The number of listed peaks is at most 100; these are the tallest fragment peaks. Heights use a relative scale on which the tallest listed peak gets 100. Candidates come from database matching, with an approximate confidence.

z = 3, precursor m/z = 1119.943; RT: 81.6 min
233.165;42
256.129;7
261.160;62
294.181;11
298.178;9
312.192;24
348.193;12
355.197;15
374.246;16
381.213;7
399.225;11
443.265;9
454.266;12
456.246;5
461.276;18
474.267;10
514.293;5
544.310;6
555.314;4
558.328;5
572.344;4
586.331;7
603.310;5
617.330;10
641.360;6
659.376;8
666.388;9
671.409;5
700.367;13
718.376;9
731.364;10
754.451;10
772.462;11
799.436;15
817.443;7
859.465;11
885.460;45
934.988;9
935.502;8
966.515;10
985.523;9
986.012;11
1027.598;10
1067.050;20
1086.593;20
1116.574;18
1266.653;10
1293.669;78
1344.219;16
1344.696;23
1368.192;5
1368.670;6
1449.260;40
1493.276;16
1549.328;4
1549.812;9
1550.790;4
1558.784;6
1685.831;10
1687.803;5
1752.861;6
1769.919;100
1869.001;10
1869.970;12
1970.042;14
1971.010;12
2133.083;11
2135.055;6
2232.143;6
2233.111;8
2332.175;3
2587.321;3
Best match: LFLSPLTPSAVVYTVPNSGQTVGAVKQEGLER
ID confidence: 0.99
Modifications: none
Elemental formula: C151H245N39O47
Monoisotopic mass: 3356.7980 Da
Matched intensity: 74%
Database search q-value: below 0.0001
Source protein: Homeobox protein SIX4 (Six4, Q61321)
Measured neutral mass: 3356.807 Da
Identified fragments: 1769.919 (y17), 1293.669 (y25 2+), 261.160 (b2), 885.460 (y17 2+), 233.165 (a2), 1449.260 (y28 2+), 312.192 (int. PLT), 1086.593 (y10), 1067.050 (y20 2+), 1116.574 (y21 2+), 461.276 (b4), 374.246 (b3), 1344.219 (y26 2+), 355.197 (int. PSAV), 1970.042 (y19), 348.193 (int. FLS), 454.266 (int. PSAVV), 1869.970 (b18-NH3), 772.462 (b7), 2133.083 (y20), 859.465 (y7), 294.181 (int. PLT-H2O), 399.225 (int. SPLT), 617.330 (int. PSAVVY), 754.451 (b7-H2O), 474.267 (y4), 1869.001 (y18), 1027.598 (b10), 731.364 (y6), 443.265 (b4-H2O), 934.988 (y18 2+), 298.178 (int. LSP), 985.523 (y19 2+), 256.129 (int. PSA), 2232.143 (y21), 1752.861 (y17-NH3), 603.310 (y5), 558.328 (b5), 671.409 (b6), 1549.328 (y30 2+)

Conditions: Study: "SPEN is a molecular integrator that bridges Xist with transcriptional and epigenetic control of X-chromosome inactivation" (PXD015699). Biological source: Mus musculus. Experimental condition: material: nuclear extract; extract: GFP-trap immunoprecipitate. The proteins were cleaved with trypsin. Instrument = Q Exactive HF-X; fragmentation = HCD.